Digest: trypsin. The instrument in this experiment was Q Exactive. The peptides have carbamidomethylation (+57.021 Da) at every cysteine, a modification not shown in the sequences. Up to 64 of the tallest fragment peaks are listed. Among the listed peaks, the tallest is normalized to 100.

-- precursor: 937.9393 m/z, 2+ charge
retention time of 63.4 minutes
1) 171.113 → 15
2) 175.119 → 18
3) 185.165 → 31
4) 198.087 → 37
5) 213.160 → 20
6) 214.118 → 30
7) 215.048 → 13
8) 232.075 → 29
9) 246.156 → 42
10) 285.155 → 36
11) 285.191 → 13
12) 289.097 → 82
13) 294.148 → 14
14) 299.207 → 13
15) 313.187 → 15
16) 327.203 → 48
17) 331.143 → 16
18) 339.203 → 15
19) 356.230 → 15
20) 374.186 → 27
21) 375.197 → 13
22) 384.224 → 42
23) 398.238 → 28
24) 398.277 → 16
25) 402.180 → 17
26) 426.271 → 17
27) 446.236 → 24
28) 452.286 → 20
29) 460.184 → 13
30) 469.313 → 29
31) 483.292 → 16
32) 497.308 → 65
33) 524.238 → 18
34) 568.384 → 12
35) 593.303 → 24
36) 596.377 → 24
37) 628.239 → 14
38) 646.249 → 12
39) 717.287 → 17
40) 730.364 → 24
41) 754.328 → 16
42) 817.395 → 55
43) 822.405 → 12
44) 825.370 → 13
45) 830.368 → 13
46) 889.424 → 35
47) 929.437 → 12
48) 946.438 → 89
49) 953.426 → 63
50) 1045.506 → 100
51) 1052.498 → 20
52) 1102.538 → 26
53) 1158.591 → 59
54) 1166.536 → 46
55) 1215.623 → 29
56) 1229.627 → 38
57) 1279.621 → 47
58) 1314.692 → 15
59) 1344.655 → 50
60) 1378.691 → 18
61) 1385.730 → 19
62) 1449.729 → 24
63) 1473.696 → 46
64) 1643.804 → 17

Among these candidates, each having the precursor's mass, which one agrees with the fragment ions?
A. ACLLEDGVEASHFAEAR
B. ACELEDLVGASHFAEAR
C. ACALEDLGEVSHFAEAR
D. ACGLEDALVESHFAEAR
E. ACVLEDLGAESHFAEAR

ACGLEDALVESHFAEAR, labeled D.

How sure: 0.99
Fragment assignments:
175.12	y1
246.16	y2
375.20	y3
446.24	y4
593.30	y5
730.36	y6
817.40	y7
946.44	y8
1045.51	y9
1158.59	y10
1229.63	y11
1344.66	y12
1473.70	y13
1643.80	y15
822.41	y15^2+
232.08	b2
289.10	b3
402.18	b4
646.25	b6
717.29	b7
830.37	b8
929.44	b9
628.24	b6-H2O
374.19	a4
171.11	int GL
331.14	int CGL
460.18	int CGLE
Looks chimeric with: LVGGVAVINVGAATETEM[Oxidation]K [z=2] - b2 213.16, y2 294.15, b4 327.20, b5 426.27, b6 497.31, y4 524.24, b7 596.38, y6 754.33, y7 825.37, y9 953.43, y10 1052.50, y11 1166.54, y12 1279.62, y13 1378.69, y14 1449.73